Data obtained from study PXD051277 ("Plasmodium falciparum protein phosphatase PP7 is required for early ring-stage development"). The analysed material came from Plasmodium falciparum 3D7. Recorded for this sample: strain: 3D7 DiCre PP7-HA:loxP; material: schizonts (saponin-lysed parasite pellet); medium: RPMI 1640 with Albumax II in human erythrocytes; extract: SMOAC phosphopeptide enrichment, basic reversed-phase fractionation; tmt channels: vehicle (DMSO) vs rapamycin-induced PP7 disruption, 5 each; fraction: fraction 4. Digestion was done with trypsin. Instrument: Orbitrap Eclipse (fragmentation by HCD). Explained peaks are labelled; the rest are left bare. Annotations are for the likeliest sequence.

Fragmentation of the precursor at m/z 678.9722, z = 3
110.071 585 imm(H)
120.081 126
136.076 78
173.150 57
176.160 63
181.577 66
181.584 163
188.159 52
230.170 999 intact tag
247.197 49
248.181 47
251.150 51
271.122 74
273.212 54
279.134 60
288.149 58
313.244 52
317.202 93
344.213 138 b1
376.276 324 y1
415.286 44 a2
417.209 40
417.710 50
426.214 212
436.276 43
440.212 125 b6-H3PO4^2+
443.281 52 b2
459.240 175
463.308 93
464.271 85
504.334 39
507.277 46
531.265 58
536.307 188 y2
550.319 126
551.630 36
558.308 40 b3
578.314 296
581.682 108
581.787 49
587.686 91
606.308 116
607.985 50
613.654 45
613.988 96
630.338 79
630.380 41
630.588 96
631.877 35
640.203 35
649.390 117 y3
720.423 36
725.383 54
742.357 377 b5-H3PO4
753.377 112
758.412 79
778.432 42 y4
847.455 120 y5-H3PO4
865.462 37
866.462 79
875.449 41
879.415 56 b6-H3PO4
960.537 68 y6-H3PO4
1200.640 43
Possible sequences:
#1 [TMT6plex]-NVDS[Phospho]DHLS[Phospho]ELC[Carbamidomethyl]K[TMT6plex] [99%]
Theoretical neutral mass: 2033.8936 Da; Precursor mass error: +0.6 ppm; From protein: Uncharacterized protein (PF3D7_0504800, C0H4C4); Precursor neutral mass: 2033.895 Da; Order taken from the database: S4-S8